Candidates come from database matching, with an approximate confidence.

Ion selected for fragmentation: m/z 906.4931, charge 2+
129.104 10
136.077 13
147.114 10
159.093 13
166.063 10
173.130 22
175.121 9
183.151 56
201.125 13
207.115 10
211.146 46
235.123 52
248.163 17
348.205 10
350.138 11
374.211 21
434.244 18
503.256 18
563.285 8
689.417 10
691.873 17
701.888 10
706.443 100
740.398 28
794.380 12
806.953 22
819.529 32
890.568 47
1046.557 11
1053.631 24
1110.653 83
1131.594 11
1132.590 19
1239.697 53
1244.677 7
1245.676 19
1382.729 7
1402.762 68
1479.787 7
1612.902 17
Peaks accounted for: 129.104 [y1-H2O], 136.077 [imm(Y)], 147.114 [y1], 159.093 [imm(W)], 207.115 [a2], 248.163 [y2], 434.244 [y3], 563.285 [y4], 1131.594 [y9], 1244.677 [y10]
Leading candidate: YAVPHININNLEWTK
How sure: 90%
Calculated mass: 1810.9366 Da
Precursor error: +19.3 ppm
Cleavages seen: 6 of 14
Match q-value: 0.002
Residues whose order the peaks leave open: Y1-H5, N7-L11

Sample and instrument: The peptides come from proteins digested with trypsin. Mass spectrometer Orbitrap Fusion Lumos, fragmentation HCD.